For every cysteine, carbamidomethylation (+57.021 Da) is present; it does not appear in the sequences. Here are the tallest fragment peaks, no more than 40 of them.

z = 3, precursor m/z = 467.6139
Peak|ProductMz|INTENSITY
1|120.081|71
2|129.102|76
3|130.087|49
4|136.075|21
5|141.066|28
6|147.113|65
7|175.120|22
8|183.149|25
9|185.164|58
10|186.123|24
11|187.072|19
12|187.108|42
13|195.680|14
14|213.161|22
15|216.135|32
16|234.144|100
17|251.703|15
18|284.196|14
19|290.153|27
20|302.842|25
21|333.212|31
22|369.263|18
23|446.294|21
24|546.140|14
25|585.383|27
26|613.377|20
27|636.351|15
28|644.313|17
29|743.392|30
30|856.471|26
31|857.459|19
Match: LVRPFQDVLVSK - 99%
Modified residues: none
Chemical formula: C65H109N17O17
Calculated mass: 1399.8187 Da
Protein match: Glycine cleavage system transcriptional activator (gcvA, B4F2E9)
Residues: 254-265
Neutral mass: 1399.820 Da
Residues the ladder does not order: L1-V2, P4-F5, Q6-D7
Assigned peaks: y1 = 147.113, y2 = 234.144, y3 = 333.212, y4 = 446.294, b2 = 213.161, b3 = 369.263, b5 = 613.377, b7 = 856.471, y1-18 = 129.102, y1-17 = 130.087, y2-18 = 216.135, a2 = 185.164, a5 = 585.383, int VS = 187.108, imm F = 120.081

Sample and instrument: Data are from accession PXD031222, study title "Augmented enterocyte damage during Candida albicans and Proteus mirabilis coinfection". The study's record names Candida albicans and Proteus mirabilis HI4320. Protease used: trypsin. The measurements were made on Q Exactive HF.